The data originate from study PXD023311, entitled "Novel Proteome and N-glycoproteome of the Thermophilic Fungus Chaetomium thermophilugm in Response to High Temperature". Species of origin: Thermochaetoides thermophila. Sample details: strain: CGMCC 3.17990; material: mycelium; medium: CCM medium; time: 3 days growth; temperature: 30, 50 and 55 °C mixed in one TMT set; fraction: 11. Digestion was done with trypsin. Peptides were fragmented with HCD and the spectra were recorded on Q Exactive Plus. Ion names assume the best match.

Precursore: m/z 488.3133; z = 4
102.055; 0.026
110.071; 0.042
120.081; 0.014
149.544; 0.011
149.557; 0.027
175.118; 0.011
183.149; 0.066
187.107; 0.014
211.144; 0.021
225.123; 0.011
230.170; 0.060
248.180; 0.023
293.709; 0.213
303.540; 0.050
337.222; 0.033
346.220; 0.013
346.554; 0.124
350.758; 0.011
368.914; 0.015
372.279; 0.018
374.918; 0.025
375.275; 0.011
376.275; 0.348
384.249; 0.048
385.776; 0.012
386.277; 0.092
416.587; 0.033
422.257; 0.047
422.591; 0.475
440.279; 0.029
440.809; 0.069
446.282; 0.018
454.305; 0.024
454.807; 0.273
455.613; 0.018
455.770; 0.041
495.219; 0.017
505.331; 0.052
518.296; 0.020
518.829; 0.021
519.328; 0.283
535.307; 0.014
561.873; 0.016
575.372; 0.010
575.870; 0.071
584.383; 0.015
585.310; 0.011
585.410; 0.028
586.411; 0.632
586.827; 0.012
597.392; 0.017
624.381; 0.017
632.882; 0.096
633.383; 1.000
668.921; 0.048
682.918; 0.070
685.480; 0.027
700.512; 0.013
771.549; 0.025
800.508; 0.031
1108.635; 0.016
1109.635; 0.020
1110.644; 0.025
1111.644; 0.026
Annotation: 376.275 y_1 | 586.411 y_3 | 293.709 y_3 2+ | 685.480 y_4 | 800.508 y_5 | 700.512 b_2 | 350.758 b_2 2+ | 771.549 b_3 | 386.277 b_3 2+ | 454.807 b_4 2+ | 303.540 b_4 3+ | 519.328 b_5 2+ | 346.554 b_5 3+ | 575.870 b_6 2+ | 384.249 b_6 3+ | 633.383 b_7 2+ | 422.591 b_7 3+ | 682.918 b_8 2+ | 455.613 b_8 3+ | 624.381 b_7-H2O 2+ | 183.149 int. PL-CO | 211.144 int. PL | 495.219 int. HELD | 102.055 E immonium | 110.071 H immonium | 230.170 cleaved tag
Candidates, best first: {"[+229.1629]-K[+229.1629]LAHELDVPLK[+229.1629]": "confident, 99%"}
Modifications: a TMT 6/10/11-plex tag on the N-terminus, a TMT 6/10/11-plex tag on K1 and a TMT 6/10/11-plex tag on K11 | Formula: C82[13C]12H159N18[15N]3O22 | Matched intensity: 81% | Cleavages seen: 8 of 10 | Protein's organism: Chaetomium thermophilum | Precursor neutral mass: 1949.224 Da